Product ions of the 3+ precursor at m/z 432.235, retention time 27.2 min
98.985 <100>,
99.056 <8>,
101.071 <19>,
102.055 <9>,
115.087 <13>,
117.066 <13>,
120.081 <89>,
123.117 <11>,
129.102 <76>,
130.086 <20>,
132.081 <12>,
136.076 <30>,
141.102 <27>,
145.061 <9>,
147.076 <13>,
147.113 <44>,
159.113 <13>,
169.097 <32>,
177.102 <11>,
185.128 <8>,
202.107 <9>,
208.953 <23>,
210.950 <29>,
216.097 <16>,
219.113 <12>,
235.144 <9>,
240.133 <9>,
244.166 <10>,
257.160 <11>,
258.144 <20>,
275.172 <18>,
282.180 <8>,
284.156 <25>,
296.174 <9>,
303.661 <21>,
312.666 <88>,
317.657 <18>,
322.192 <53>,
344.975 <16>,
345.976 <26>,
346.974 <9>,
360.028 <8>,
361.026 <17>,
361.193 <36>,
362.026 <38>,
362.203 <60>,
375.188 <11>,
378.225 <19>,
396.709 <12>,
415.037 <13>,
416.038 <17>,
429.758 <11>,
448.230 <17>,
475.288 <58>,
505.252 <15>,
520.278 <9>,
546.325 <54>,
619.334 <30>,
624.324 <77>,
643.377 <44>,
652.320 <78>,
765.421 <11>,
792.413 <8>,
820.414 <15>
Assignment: GSFRGFPALSQK (confidence 99%)
Modified residues: none
Chemical formula: C59H91N17O16
Theoretical neutral mass: 1293.6830 Da
Explained intensity: 60%
Fragment matches: 101.071 (Q immonium) | 117.066 (a2) | 120.081 (F immonium) | 129.102 (y1-H2O) | 130.086 (y1-NH3) | 141.102 (PA-CO internal) | 145.061 (b2) | 147.113 (y1) | 169.097 (PA internal) | 185.128 (AL internal) | 216.097 (SQ internal) | 257.160 (y2-H2O) | 258.144 (y2-NH3) | 275.172 (y2) | 282.180 (PAL internal) | 317.657 (b6-H2O(2+)) | 322.192 (y6(2+)) | 361.193 (FRG internal) | 362.203 (y3) | 375.188 (b7(2+)) | 448.230 (b4) | 475.288 (y4) | 505.252 (b5) | 546.325 (y5) | 619.334 (y11(2+)) | 624.324 (a6) | 643.377 (y6) | 652.320 (b6) | 792.413 (a8) | 820.414 (b8)

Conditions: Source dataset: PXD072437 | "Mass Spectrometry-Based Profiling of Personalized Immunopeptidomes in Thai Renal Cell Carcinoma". The origin of the sample is Homo sapiens. Immunopeptidomes of renal cell carcinoma tumours from 13 patients were profiled to find tumour-specific HLA class I ligands and neoantigens. Patient exome sequencing gave personalised protein databases. Peptides were identified by database search and de novo sequencing, and each tumour's peptides were fractionated and run as a fraction series. Experimental condition: material: kidney tumour tissue; clinical group: renal cell carcinoma; extract: HLA class I immunopeptides (W6/32 immunoprecipitation); fraction: 3. No protease digestion was performed before the peptides were measured. MS instrument: Q Exactive HF.